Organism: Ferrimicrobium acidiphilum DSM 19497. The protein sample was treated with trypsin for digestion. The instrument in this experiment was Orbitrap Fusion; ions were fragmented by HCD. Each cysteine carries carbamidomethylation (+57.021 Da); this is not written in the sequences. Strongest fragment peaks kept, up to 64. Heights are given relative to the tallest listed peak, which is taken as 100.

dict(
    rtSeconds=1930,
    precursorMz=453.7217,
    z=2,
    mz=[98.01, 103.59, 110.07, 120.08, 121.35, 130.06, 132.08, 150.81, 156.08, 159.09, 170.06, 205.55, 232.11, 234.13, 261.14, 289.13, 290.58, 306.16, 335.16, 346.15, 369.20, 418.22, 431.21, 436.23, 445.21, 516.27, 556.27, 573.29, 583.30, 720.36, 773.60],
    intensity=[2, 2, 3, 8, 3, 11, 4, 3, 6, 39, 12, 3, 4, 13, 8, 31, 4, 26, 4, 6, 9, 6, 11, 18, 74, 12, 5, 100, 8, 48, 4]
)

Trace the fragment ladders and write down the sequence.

The precursor m/z of 453.7217 at charge 2+ translates to a neutral mass of 905.429 Da.

y ladder, starting at 19.018 for water plus a proton, read from the C-terminus:
y1 156.08: +137.06 = H
y3 369.20: +213.12 = possibly G + R, or N + V (order not shown)
y4 516.27: +147.07 = F
y5 573.29: +57.02 = G
y6 720.36: +147.07 = F
Mass difference, last y ion to MH+: 186.08 = W

Partial sequence: WFGF<gap 213.12>H.

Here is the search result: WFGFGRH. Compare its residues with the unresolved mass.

GR accounts for the 213.12 gap (calc. 213.123).
Its calculated mass is 905.430 Da, and the precursor gives 905.429.

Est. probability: 99%
What each peak is:
110.07 imm(H)
120.08 imm(F)
156.08 y1
159.09 imm(W)
306.16 a2
369.20 y3
418.22 internal GFGR
445.21 precursor-NH3^2
516.27 y4
556.27 y5-NH3
573.29 y5
720.36 y6